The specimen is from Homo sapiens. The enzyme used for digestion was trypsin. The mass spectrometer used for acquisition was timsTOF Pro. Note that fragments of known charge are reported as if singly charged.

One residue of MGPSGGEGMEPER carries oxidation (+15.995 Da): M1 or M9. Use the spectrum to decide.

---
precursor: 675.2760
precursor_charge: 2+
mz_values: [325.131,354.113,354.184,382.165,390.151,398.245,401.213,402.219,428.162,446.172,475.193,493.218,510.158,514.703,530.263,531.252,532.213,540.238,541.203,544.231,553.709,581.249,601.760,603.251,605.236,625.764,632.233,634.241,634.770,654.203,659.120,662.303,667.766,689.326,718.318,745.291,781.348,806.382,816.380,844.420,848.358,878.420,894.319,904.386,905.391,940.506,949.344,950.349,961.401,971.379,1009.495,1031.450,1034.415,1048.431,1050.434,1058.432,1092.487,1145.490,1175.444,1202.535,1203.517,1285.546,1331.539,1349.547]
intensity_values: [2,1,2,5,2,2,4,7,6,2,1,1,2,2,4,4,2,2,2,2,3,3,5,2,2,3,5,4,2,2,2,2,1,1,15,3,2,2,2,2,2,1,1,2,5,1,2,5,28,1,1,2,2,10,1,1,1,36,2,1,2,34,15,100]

The site is M1: M[+15.9949]GPSGGEGMEPER. M1 accounts for y6 at 718.318, y9 at 961.401 and y11 at 1145.490, which M9 cannot do.

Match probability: 99%
Ion assignments:
- 1349.55: prec
- 1145.49: y11
- 961.40: y9
- 718.32: y6
- 1048.43: y10
- 428.16: b5-18
- 601.76: y12^2
- 632.23: b7
- 530.26: y4
- 401.21: y3
- 949.34: b10
- 1175.44: b12
- 446.17: b5
- 904.39: y8
- 1202.54: y12